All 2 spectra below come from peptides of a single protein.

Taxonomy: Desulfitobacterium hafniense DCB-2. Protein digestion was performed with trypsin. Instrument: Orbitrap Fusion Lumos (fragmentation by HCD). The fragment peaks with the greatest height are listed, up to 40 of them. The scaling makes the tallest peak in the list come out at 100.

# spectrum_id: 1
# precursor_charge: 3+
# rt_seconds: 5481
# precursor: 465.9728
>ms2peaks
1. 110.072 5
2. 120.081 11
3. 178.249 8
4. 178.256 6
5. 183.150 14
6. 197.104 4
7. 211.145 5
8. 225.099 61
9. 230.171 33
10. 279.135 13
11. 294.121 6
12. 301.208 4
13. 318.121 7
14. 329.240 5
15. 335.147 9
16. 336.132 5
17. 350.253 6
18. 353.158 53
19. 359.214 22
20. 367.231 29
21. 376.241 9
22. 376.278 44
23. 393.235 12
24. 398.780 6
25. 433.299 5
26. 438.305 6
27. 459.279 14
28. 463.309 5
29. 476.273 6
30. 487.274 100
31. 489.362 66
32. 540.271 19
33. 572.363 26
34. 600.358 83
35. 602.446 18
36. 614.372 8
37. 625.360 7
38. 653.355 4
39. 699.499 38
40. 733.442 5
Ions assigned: 183.15 internal LP-CO; 211.15 internal LP; 230.17 tag ion; 350.25 y4++; 359.21 b1; 376.28 y1; 398.78 y5++; 459.28 a2; 487.27 b2; 489.36 y2; 572.36 a3; 600.36 b3; 602.45 y3; 699.50 y4
First choice: (tmt)-EQLPPIIK(tmt) - high, 99%

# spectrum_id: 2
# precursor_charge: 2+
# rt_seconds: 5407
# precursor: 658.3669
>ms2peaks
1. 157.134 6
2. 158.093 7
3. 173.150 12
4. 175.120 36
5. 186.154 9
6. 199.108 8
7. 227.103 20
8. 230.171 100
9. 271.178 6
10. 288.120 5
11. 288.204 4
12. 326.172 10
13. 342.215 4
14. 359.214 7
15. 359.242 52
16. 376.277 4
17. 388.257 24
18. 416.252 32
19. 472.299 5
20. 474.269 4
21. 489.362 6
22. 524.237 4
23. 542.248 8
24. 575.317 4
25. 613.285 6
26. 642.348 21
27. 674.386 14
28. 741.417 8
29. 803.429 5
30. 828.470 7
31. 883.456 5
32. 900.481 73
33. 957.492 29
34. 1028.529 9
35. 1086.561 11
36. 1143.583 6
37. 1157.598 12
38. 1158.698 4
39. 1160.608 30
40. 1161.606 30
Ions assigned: 158.09 y1-NH3; 175.12 y1; 199.11 internal PE-CO; 227.10 internal PE; 230.17 tag ion; 271.18 y2-NH3; 288.12 internal TDA; 288.20 y2; 326.17 internal PEV; 342.22 y3-NH3; 359.24 y3; 388.26 a1; 416.25 b1; 474.27 y4; 542.25 internal PEVTD; 575.32 y5; 613.29 internal PEVTDA; 642.35 b3; 674.39 y6; 741.42 b4; 803.43 y7; 883.46 y8-NH3; 900.48 y8; 957.49 b6; 1028.53 b7
First choice: (tmt)-WPEVTDAIR - high, 99%

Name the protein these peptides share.
Sulfite reductase, dissimilatory-type beta subunit (Dhaf_0253, B8G0Q2).

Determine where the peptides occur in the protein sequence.
EQLPPIIK (13-20), WPEVTDAIR (285-293).

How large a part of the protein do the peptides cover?
5% of the sequence (17 out of 352 residues).